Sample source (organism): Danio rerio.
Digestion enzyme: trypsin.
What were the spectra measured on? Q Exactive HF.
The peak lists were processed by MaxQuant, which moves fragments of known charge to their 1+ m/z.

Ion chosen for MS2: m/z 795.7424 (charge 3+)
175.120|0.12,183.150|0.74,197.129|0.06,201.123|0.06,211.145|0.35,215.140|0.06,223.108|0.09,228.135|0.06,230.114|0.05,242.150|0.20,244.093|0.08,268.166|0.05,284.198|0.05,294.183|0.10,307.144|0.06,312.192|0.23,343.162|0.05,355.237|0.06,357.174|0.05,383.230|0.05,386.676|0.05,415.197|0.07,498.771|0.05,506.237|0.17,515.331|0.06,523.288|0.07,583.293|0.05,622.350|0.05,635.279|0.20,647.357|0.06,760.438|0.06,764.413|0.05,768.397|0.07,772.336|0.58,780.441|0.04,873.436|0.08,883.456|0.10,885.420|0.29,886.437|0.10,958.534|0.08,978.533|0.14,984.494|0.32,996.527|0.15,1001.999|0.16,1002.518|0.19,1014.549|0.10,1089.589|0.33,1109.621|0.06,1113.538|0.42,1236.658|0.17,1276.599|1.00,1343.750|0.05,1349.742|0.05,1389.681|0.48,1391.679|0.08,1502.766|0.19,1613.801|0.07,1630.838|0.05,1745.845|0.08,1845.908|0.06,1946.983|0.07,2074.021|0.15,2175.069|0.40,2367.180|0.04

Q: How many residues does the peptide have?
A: 21 residues.

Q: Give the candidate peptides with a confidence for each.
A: PLTAGTVDQLLYEVIHEAMER
Match confidence: 99%
Also possible: none in contention

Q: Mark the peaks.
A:
- 175.120: y1
- 183.150: a2
- 197.129: internal LT-H2O
- 201.123: internal TV
- 211.145: b2
- 215.140: internal LT
- 230.114: internal TAG
- 242.150: internal QL
- 244.093: internal DQ
- 284.198: a3
- 294.183: b3-H2O
- 312.192: b3
- 343.162: internal VDQ
- 355.237: a4
- 357.174: internal DQL
- 383.230: b4
- 386.676: y6++
- 506.237: y4
- 523.288: b6-H2O
- 622.350: b7-H2O
- 635.279: y5
- 772.336: y6
- 873.436: y14++
- 883.456: b9
- 885.420: y7
- 978.533: b10-H2O
- 984.494: y8
- 996.527: b10
- 1001.999: y17++
- 1109.621: b11
- 1113.538: y9
- 1276.599: y10
- 1389.681: y11
- 1502.766: y12
- 1613.801: y13-NH3
- 1630.838: y13
- 1745.845: y14
- 2074.021: y18
- 2175.069: y19

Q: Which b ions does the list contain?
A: b2, b3, b4, b9, b10 and b11.